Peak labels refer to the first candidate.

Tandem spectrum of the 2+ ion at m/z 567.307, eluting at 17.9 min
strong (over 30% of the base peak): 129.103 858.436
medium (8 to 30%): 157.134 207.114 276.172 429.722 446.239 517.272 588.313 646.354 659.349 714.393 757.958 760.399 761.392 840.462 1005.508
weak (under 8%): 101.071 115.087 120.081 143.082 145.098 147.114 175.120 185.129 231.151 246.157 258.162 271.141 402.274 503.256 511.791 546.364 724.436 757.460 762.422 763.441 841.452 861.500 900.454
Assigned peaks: 175.120 is y(1); 646.354 is y(5); 761.392 is y(6); 1005.508 is y(8); 503.256 is y(8)++; 276.172 is b(2); 858.436 is b(7); 429.722 is b(7)++; 258.162 is b(2)-H2O; 101.071 is Q immonium; 120.081 is F immonium
Peptide candidates:
1) KFPDELQTR [99%]
PTMs: none
Bond coverage: 6 of 8
Protein: Uncharacterized protein (C3Y92_12400, A0A4P6HPG7)
Observed mass: 1132.599 Da
Order not shown by the fragments: E5-Q7
Likely also present: AAQIKEQAVTAAAAEAR, 3+, precursor 566.98. Ions: 143.082 is b(2); 246.157 is y(2); 271.141 is b(3); 446.239 is y(4); 517.272 is y(5); 588.313 is y(6); 659.349 is y(7); 760.399 is y(8); 840.462 is b(8)

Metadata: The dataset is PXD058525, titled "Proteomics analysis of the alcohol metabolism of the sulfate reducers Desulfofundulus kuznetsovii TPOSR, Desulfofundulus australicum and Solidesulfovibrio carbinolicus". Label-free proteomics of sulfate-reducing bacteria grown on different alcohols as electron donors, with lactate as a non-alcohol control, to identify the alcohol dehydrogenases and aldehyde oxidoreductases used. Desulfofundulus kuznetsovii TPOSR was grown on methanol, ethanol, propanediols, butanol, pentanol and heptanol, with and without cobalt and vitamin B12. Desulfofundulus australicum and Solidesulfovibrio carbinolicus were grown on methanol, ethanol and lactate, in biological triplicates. Sample details: material: cells; genotype: wild type; treatment: electron donor: methanol; dose: 20 mM; medium: sulfate basal medium with cobalt and vitamin B12; time: mid-exponential phase. The proteins underwent trypsin digestion. Acquisition details: instrument Orbitrap Exploris 480, fragmentation HCD.